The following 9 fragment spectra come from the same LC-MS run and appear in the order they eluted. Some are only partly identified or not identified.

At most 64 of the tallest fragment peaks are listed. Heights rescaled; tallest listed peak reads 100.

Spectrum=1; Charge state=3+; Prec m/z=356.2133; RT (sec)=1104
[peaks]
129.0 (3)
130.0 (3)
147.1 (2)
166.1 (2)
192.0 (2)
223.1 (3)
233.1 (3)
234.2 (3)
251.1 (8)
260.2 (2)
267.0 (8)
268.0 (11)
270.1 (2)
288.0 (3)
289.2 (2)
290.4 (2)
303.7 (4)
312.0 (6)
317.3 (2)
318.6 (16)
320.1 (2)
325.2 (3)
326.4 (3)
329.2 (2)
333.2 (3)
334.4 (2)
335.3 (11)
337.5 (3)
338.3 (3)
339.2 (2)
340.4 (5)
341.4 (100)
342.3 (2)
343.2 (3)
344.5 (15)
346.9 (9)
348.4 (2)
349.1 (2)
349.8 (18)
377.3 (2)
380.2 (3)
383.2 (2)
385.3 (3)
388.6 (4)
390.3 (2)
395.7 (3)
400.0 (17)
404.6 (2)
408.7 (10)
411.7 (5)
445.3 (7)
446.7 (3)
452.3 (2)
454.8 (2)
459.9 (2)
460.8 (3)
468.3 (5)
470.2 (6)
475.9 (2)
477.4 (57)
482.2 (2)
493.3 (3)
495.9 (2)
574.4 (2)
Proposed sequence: IHELEK(cam)IK
Match confidence: 70%
Not ruled out: something else (confidence 30%)
Fragment matches: 147.1 y1, 251.1 b2, 318.6 y7+++, 335.3 y5-H2O++, 344.5 y5++, 380.2 b3, 400.0 y6-H2O++, 408.7 y6++, 445.3 y3, 477.4 y7++, 493.3 b4

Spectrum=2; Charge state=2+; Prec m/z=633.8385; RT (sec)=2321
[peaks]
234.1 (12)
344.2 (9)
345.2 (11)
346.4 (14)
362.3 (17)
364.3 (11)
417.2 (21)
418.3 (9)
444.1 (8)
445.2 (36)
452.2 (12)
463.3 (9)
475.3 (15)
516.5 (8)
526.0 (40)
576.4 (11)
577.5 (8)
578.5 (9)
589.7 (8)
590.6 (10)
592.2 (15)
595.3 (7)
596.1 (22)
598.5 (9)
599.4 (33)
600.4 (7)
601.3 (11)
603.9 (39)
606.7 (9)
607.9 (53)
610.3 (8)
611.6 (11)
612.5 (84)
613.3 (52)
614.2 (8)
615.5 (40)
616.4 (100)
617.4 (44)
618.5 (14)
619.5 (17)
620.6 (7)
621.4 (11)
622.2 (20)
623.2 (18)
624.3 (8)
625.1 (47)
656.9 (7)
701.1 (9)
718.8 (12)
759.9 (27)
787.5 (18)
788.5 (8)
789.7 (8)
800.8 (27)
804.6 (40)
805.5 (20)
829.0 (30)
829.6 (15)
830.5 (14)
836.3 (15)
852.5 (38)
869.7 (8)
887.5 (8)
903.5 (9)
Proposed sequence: ESFVK(carb)GTIQSK
Match confidence: 75%
Not ruled out: something else (confidence 25%)
Fragment matches: 234.1 y2, 344.2 y3-H2O, 345.2 y3-NH3, 362.3 y3, 364.3 b3, 445.2 b4-H2O, 452.2 y8++, 463.3 b4, 475.3 y4, 526.0 y9++, 576.4 y5, 616.4 b5-H2O or y6-NH3, 625.1 precursor-H2O++, 804.6 y7, 805.5 y7 M+1, 887.5 b8-H2O, 903.5 y8

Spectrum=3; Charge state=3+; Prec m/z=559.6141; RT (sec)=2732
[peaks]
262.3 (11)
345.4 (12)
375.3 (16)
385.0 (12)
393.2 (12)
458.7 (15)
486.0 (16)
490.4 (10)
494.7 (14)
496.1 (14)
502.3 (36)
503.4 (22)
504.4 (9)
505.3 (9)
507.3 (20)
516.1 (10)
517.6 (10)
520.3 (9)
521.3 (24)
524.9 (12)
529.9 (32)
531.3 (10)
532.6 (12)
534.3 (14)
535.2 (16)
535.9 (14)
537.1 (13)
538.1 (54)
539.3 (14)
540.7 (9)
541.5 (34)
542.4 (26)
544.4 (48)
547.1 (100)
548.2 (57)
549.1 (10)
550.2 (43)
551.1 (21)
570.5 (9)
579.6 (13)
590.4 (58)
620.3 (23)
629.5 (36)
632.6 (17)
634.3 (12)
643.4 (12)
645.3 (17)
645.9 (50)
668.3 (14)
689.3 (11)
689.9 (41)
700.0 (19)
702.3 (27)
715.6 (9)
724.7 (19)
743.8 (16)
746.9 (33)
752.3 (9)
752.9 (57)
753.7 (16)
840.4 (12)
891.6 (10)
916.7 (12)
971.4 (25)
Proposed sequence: (cam)-QLDEKDAMVSQLSR
Match confidence: 70%
Not ruled out: something else (confidence 30%)
Fragment matches: 262.3 y2, 345.4 y6++, 375.3 y3, 494.7 b8++ or y9-H2O++, 544.4 b9++, 590.4 y5, 632.6 y11++, 689.3 y6, 689.9 y12++, 891.6 y8

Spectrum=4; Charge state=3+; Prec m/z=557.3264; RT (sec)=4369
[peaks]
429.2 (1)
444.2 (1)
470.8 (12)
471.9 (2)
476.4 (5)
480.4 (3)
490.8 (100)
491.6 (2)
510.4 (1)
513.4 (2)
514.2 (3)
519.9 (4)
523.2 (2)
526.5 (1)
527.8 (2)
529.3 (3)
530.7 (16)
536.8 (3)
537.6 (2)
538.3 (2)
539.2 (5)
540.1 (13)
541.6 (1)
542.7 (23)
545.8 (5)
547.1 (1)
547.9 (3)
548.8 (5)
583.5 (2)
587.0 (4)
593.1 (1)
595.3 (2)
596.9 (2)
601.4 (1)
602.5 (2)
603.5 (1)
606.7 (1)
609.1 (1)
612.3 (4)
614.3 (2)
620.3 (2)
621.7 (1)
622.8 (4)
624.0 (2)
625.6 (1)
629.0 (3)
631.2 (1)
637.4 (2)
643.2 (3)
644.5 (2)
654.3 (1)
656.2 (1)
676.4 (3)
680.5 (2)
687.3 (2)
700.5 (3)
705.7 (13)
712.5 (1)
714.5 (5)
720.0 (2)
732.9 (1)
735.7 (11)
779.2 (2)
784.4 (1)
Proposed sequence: ISPEAFK(carb)PLVKLER
Match confidence: 30%
Not ruled out: something else (confidence 70%)
Fragment matches: 490.8 y12+++, 587.0 y9++, 644.5 y5, 735.7 y12++

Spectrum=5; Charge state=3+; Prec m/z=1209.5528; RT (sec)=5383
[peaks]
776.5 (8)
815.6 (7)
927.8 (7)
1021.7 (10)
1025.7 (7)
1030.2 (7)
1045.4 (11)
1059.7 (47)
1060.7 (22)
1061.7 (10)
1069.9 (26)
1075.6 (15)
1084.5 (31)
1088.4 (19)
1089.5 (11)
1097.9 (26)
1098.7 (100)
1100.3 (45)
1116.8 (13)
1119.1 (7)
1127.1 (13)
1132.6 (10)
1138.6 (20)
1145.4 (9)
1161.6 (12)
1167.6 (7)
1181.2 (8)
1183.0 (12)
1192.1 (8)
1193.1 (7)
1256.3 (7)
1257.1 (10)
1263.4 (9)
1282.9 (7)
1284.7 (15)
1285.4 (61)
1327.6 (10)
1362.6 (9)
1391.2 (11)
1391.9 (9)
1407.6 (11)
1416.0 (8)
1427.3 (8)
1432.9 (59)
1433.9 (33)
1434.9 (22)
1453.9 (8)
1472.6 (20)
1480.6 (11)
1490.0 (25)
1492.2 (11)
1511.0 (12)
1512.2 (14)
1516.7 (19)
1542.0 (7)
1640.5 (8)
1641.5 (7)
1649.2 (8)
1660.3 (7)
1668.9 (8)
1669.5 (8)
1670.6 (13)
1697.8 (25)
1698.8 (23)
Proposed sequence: none found

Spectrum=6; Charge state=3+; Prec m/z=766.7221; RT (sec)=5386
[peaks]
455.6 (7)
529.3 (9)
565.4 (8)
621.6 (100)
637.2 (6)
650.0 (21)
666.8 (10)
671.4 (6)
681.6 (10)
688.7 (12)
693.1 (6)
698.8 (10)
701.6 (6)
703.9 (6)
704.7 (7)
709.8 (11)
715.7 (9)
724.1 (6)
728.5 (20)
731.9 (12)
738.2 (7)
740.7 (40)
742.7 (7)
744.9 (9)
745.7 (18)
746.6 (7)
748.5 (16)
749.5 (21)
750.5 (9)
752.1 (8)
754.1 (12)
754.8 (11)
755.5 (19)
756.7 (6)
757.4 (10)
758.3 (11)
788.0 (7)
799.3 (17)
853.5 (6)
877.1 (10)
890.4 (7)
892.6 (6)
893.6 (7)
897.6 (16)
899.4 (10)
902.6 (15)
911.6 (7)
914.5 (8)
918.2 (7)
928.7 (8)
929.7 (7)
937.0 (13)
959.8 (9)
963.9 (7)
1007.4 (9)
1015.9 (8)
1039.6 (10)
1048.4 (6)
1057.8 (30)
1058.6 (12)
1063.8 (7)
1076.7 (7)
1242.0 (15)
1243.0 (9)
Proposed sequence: (cam)-EVKQQEEEPEIDVWELLK
Match confidence: 20%
Not ruled out: EVK(cam)QQEEEPEIDVWELLK (confidence 20%); E(cam)VKQQEEEPEIDVWELLK (confidence 15%); EVKQQE(cam)EEPEIDVWELLK (confidence 10%); something else (confidence 35%)
Fragment matches for the first candidate: 621.6 y10++, 688.7 y5, 899.4 b14++, 902.6 y7, 911.6 b7-NH3, 928.7 b7, 963.9 b15++, 1007.4 y16++, 1015.9 y8, 1039.6 b8-H2O, 1057.8 b8, 1058.6 b8 M+1, 1076.7 b17++, 1242.0 y10, 1243.0 y10 M+1

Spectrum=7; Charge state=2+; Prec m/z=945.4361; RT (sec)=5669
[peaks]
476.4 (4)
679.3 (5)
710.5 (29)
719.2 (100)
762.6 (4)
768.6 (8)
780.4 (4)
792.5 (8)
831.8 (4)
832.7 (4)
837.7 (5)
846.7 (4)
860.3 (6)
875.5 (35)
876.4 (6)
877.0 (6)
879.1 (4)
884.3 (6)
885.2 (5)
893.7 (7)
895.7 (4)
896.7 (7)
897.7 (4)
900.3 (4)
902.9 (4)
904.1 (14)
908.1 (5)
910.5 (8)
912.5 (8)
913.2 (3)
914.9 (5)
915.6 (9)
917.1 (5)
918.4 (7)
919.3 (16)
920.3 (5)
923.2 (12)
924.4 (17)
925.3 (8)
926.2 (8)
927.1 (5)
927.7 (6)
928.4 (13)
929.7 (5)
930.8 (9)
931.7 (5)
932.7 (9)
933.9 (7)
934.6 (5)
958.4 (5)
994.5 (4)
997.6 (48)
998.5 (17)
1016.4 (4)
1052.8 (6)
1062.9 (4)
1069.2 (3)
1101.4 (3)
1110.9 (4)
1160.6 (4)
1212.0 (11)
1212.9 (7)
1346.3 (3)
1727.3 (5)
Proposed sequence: C(pyrocam)YFPQTITQEYESIK
Match confidence: 75%
Not ruled out: something else (confidence 25%)
Fragment matches: 476.4 y4, 679.3 b5, 719.2 y12++, 762.6 b6-H2O, 768.6 y6, 780.4 b6, 792.5 y13++, 875.5 b7-H2O, 876.4 b7-H2O M+1, 893.7 b7, 896.7 y7, 897.7 y7 M+1, 994.5 b8, 997.6 y8, 998.5 y8 M+1, 1110.9 y9, 1212.0 y10, 1212.9 y10 M+1

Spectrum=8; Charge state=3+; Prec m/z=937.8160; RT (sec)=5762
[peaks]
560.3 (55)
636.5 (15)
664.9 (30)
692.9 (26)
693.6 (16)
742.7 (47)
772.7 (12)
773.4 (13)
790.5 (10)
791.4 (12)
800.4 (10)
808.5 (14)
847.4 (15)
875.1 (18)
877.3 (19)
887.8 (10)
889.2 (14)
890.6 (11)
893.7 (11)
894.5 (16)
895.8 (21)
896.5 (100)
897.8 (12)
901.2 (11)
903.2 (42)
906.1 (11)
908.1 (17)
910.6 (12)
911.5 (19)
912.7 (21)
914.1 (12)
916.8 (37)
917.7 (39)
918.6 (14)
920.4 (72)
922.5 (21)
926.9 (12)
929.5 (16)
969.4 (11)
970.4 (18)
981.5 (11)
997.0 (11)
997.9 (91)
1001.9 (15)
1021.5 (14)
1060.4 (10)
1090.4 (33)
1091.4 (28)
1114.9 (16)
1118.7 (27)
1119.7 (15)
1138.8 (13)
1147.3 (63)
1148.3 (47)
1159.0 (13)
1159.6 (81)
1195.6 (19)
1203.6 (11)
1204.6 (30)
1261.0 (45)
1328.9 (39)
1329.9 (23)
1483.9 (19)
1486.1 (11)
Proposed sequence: LFYAPTSGGPEELVPIPGNTNYAILR, carrying a sodium ion in place of a proton (+21.982 Da) at an undetermined site
Match confidence: 40%
Not ruled out: something else (confidence 60%)
Fragment matches: 664.9 y12++, 692.9 b13++, 742.7 b14++, 847.4 b16++, 894.5 b9, 981.5 b19++, 1021.5 y9, 1060.4 y20++, 1118.7 y10, 1119.7 y10 M+1, 1328.9 y12, 1329.9 y12 M+1, 1483.9 b14

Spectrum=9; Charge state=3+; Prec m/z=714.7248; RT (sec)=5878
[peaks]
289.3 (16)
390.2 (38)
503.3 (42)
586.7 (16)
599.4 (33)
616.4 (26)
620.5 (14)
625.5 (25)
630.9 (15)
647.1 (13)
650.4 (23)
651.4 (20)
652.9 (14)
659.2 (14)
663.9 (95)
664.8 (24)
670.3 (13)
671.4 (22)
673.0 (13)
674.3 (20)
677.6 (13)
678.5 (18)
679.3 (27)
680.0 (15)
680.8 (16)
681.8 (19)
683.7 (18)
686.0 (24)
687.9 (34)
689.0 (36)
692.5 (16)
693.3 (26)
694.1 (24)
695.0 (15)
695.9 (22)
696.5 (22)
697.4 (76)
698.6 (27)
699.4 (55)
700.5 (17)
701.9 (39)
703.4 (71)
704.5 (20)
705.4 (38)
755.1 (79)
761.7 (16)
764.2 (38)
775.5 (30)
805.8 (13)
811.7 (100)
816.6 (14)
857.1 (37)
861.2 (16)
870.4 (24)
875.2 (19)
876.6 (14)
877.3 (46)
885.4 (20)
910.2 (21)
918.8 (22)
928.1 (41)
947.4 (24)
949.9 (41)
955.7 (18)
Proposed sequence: (cam)-ISVPRDVMLEELSLLTNR
Match confidence: 35%
Not ruled out: ISVPRDVM(cam)LEELSLLTNR (confidence 20%); ISVPRD(cam)VMLEELSLLTNR (confidence 10%); ISVPRDVMLE(cam)ELSLLTNR (confidence 5%); something else (confidence 30%)
Fragment matches for the first candidate: 289.3 y2, 390.2 y3, 503.3 y4, 599.4 b10++, 616.4 y5, 663.9 b11++, 703.4 y6, 704.5 y6 M+1, 764.2 b13++, 816.6 y7, 877.3 b15++

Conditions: The sample derives from Mus musculus. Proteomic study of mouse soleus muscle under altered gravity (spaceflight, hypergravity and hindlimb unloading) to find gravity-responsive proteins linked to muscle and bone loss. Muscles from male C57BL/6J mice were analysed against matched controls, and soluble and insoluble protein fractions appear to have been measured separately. Conditions of this sample: strain: C57BL/6J; material: soleus muscle; treatment: hindlimb unloading. Protein digestion was performed with trypsin. Instrument: LTQ Orbitrap Elite. Fragment masses are of low resolution, good to about 0.5 m/z.